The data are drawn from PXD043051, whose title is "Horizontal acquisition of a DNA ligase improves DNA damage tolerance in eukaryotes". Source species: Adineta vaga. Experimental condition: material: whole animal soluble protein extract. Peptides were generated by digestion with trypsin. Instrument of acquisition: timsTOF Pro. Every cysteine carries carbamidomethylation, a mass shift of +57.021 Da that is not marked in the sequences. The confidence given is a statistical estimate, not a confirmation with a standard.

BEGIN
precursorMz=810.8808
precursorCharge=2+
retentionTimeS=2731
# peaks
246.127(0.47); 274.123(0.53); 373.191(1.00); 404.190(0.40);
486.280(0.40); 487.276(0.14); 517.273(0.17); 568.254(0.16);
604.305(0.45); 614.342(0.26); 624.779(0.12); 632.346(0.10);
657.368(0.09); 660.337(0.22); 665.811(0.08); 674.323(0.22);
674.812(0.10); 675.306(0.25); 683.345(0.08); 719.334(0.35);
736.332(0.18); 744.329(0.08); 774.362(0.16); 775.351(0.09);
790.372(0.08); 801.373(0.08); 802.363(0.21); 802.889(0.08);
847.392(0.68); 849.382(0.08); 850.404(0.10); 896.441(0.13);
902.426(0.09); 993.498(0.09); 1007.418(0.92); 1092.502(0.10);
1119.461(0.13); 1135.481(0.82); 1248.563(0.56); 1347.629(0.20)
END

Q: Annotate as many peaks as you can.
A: 404.190 y4+, 517.273 y5+, 604.305 y6+, 719.334 y7+, 790.372 y8+, 847.392 y9+, 1007.418 y10+, 1135.481 y11+, 568.254 y11++, 1248.563 y12+, 624.779 y12++, 1347.629 y13+, 674.323 y13++, 274.123 b2+, 373.191 b3+, 486.280 b4+, 614.342 b5+, 774.362 b6+, 902.426 b8+, 665.811 y13-NH3++, 246.127 a2+, 802.363 precursor-NH3++

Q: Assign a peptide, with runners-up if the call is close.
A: CIVLQCGADSLGGDR (prob. 99%)

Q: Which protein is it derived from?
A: Histone deacetylase (EDS130_LOCUS8736, A0A813XR46, Adineta ricciae), residues 254 to 268; it is shared, with other genes numbering 4.

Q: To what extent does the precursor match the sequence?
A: Computed m/z 810.8771, giving +4.6 ppm error.

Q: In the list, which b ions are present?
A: b2, b3, b4, b5, b6 and b8.

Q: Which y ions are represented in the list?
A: y4, y5, y6, y7, y8, y9, y10, y11, y12 and y13.